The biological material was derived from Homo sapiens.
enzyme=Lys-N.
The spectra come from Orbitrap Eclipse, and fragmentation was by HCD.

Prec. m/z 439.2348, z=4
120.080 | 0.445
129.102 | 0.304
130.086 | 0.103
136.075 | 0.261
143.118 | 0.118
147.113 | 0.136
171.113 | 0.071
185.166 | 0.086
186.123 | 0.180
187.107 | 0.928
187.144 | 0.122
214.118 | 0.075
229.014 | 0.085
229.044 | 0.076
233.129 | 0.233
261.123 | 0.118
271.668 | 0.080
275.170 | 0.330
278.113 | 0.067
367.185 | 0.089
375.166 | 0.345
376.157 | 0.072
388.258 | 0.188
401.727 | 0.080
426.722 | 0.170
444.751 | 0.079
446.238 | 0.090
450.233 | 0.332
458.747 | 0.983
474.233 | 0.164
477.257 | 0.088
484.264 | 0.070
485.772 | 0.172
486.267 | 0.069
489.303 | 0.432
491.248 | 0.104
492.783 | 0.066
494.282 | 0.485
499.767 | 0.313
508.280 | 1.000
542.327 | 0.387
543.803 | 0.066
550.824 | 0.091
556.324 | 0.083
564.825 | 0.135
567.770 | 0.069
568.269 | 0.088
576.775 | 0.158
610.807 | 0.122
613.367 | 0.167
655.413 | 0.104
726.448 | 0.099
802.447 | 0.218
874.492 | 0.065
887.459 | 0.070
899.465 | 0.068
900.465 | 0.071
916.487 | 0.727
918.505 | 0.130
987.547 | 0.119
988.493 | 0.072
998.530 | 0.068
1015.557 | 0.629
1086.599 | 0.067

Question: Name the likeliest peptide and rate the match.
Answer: KDREGFFTNGLTLGAK [99%]

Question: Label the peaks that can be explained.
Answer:
| m/z | ion |
|---|---|
| 120.080 | immonium F |
| 129.102 | y1-H2O |
| 130.086 | y1-NH3 |
| 147.113 | y1 |
| 275.170 | y3 |
| 367.185 | b6++ |
| 388.258 | y4 |
| 489.303 | y5 |
| 491.248 | b8++ |
| 567.770 | b10-H2O++ |
| 568.269 | b10-NH3++ |
| 576.775 | b10++ |
| 874.492 | y9 |
Probably co-isolated: KKGLDPYNVLAP (3+), giving y2 187.107, b5 542.327, b7 802.447, b8 916.487, b9 1015.557